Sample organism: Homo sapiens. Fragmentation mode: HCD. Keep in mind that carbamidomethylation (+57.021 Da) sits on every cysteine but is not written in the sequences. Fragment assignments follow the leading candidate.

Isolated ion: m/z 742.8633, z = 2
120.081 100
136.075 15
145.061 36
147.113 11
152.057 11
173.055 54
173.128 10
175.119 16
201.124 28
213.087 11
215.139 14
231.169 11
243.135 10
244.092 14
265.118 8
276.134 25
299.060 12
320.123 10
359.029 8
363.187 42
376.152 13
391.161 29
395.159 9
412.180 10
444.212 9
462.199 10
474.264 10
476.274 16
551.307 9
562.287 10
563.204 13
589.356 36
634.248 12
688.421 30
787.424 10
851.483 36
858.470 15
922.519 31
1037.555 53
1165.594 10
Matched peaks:
- y1, 147.11
- y3, 363.19
- y4, 476.27
- y5, 589.36
- y6, 688.42
- y7, 851.48
- y8, 922.52
- y9, 1037.56
- y10, 1165.59
- b1, 173.06
- b2, 320.12
- b4, 563.20
- b5, 634.25
- a1, 145.06
- int LS-CO, 173.13
- int LS, 201.12
- int QD, 244.09
- int FQ, 276.13
- int FQD, 391.16
- int FQDA, 462.20
- Imm-F, 120.08
- Imm-Y, 136.08
Matches:
* [Carbamyl]-EFQDAYVLLSEK (confidence 0.99)
Mods: carbamylation on the N-terminus
Calculated mass: 1483.7195 Da
Precursor mass error: -5.0 ppm
Intensity explained: 76%
Bonds covered: 10 of 11
Protein's organism: Homo sapiens
Order not fixed by the main ion series: S10-E11